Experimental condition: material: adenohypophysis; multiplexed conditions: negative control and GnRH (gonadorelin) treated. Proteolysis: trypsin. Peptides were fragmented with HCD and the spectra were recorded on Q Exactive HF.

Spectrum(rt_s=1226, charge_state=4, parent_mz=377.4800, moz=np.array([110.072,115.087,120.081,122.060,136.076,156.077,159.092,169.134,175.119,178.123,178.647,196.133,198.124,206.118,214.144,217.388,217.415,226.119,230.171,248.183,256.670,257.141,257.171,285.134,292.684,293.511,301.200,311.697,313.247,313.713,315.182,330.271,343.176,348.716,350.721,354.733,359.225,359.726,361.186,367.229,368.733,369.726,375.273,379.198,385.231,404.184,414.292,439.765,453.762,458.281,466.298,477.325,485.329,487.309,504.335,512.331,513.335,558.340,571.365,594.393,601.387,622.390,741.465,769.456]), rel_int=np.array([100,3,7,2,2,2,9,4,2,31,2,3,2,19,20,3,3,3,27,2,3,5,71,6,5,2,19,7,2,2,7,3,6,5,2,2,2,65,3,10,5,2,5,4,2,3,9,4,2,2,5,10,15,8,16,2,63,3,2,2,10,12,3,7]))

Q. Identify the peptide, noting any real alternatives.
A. (tmt)-AIAHFHPQK(tmt) 99%

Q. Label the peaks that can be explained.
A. 110.072 [imm H] | 120.081 [imm F] | 230.171 [cleaved tag] | 292.684 [y(3)-17^2] | 301.200 [y(3)^2] | 311.697 [b(4)^2] | 369.726 [y(4)^2] | 385.231 [b(5)^2] | 414.292 [b(2)] | 453.762 [b(6)^2] | 485.329 [b(3)] | 487.309 [y(2)-17] | 504.335 [y(2)] | 594.393 [a(4)] | 601.387 [y(3)] | 622.390 [b(4)] | 741.465 [a(5)] | 769.456 [b(5)]

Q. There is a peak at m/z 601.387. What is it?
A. The annotation at m/z 601.387 is y(3), which stands for the last 3 residues (PQK), charge 1+.

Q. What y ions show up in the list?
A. y2, y3 and y4.

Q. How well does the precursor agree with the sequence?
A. Error in ppm: +2.4 (calculated m/z 377.4791).